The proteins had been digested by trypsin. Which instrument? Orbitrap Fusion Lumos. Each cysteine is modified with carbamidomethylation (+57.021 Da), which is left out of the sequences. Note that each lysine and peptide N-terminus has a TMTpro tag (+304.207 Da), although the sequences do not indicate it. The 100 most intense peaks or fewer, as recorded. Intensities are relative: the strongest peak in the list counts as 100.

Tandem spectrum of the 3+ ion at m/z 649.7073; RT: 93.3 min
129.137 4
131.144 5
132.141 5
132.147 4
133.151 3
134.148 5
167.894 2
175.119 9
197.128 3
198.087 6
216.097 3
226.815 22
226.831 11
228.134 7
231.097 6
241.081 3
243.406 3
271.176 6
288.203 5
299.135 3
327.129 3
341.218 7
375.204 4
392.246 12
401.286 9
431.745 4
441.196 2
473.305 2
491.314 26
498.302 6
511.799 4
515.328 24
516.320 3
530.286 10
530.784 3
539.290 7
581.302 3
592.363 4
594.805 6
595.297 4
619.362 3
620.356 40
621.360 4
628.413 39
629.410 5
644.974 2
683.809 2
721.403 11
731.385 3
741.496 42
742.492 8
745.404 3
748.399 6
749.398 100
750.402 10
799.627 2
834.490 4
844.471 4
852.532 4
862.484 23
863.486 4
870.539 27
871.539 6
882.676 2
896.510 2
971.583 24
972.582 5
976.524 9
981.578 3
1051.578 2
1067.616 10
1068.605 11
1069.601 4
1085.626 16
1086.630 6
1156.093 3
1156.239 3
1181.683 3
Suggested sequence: SVEELNTELLNLLR
Probability correct: 99%
Modifications: only the fixed ones
Molecular formula: C79[13C]7H148N20[15N]2O28
Calculated mass: 1946.1009 Da
Precursor mass error: -0.4 ppm
Cleavages seen: 13 of 13
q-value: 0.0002
Observed mass: 1946.100 Da
Order taken from the database: none
Annotation:
175.119,y1
288.203,y2
401.286,y3
515.328,y4
628.413,y5
741.496,y6
870.539,y7
971.583,y8
1085.626,y9
392.246,b1
491.314,b2
620.356,b3
749.398,b4
862.484,b5
976.524,b6
271.176,y2-NH3
498.302,y4-NH3
852.532,y7-H2O
1067.616,y9-H2O
1068.605,y9-NH3
1181.683,y10-NH3
473.305,b2-H2O
731.385,b4-H2O
844.471,b5-H2O
592.363,a3
721.403,a4
834.490,a5
198.087,internal NT-H2O
216.097,internal NT
228.134,internal LN
231.097,internal TE
341.218,internal LLN
129.137,tag reporter
131.144,tag reporter
132.141,tag reporter
132.147,tag reporter
133.151,tag reporter
134.148,tag reporter
621.360,b3 13C
750.402,b4 13C
863.486,b5 13C
871.539,y7 13C
972.582,y8 13C
1069.601,y9-NH3 13C
1086.630,y9 13C